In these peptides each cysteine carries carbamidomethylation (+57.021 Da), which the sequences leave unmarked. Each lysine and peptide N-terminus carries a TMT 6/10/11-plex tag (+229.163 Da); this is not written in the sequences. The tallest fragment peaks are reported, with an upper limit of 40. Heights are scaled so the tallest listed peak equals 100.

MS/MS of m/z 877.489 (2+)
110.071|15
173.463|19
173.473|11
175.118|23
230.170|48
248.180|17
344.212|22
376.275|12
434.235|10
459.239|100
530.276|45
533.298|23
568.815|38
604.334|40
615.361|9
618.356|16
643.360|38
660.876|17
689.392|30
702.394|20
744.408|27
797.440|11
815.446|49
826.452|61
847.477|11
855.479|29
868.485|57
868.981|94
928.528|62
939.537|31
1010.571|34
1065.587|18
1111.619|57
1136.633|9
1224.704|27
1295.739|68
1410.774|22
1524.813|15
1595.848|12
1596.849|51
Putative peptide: NDALTAIHAALTASR
Probability: 0.99
Other candidates: n/a
PTMs: only the fixed ones | Calculated monoisotopic mass: 1752.9685 Da | Intensity explained: 86% | Bonds covered: 12 of 14 | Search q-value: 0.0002 | Source protein: glutamate-5-semialdehyde dehydrogenase (CTHT_0051500, G0SDE5) | Residues: 31-45 | Protein's organism: Chaetomium thermophilum | Precursor neutral mass: 1752.963 Da | Order not fixed by the main ion series: T12-S14
Explained peaks:
y1	175.118
y4	434.235
y6	618.356
y7	689.392
y8	826.452
y9	939.537
y10	1010.571
y11	1111.619
y12	1224.704
y13	1295.739
y14	1410.774
b1	344.212
b2	459.239
b3	530.276
b4	643.360
b5	744.408
b6	815.446
b7	928.528
b8	1065.587
b8^2+	533.298
b9	1136.633
b9^2+	568.815
b10^2+	604.334
b11^2+	660.876
b6-H2O	797.440
b12-H2O^2+	702.394
a4	615.361
precursor-H2O^2+	868.485
precursor-NH3^2+	868.981
imm. H	110.071
cleaved tag	230.170

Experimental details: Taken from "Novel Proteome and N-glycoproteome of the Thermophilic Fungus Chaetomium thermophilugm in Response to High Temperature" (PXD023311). The analysed material came from Thermochaetoides thermophila. Mycelium ground in liquid nitrogen, phenol extraction, trypsin digestion, TMT-10plex labelling, high-pH reversed-phase fractionation; HILIC glycopeptide enrichment with PNGase F deglycosylation; nanoLC-MS/MS data-dependent acquisition on Orbitrap. Sample conditions: strain: CGMCC 3.17990; material: mycelium; medium: CCM medium; time: 3 days growth; temperature: 30, 50 and 55 °C mixed in one TMT set; fraction: 9. Proteolysis was carried out with trypsin. Mass spectrometer: Q Exactive Plus. Fragmentation method: HCD.